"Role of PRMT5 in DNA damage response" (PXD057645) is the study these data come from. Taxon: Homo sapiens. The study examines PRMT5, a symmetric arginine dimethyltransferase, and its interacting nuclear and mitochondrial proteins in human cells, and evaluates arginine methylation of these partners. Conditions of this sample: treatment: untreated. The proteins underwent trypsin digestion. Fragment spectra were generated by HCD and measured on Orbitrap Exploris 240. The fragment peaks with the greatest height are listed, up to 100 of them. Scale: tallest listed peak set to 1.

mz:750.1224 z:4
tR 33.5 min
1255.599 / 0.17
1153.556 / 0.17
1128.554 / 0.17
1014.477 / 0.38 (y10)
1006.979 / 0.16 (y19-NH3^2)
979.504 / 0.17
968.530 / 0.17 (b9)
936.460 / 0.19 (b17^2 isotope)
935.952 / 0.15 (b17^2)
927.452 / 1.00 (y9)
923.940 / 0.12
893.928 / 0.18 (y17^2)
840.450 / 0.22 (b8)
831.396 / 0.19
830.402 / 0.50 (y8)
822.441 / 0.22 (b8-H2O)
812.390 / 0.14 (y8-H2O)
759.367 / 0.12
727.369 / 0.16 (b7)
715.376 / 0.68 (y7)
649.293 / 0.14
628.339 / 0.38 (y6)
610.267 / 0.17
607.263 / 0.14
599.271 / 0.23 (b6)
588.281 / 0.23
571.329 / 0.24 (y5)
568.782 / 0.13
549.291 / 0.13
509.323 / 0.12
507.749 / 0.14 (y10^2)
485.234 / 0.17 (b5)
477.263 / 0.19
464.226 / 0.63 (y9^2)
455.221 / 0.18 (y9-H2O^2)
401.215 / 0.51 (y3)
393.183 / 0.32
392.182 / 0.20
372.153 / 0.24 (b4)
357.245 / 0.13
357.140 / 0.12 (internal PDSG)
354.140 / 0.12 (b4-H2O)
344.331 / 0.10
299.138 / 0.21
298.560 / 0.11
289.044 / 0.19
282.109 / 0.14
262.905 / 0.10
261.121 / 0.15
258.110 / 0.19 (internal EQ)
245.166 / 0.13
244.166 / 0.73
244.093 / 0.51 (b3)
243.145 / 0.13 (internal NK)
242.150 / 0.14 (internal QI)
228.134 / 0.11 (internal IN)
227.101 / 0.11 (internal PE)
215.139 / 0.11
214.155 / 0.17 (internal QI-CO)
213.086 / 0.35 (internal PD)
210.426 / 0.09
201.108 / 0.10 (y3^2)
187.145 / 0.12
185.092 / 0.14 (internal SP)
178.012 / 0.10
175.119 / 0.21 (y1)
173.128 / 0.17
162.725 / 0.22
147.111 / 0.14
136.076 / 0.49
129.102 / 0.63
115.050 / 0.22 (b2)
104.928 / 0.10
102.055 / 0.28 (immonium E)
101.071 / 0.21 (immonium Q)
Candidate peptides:
1. GGEQINKIQQDSGC[+57.0215]KVQISPDSGGLPER | high, 99%
Modifications: carbamidomethylation on C14 | Formula: C123H205N39O46S | Calculated mass: 2996.4622 Da | Bond coverage: 18 of 27 | Protein's organism: Homo sapiens | Residues whose order the peaks leave open: Q10-D11, S12-Q17, G24-L25, P26-E27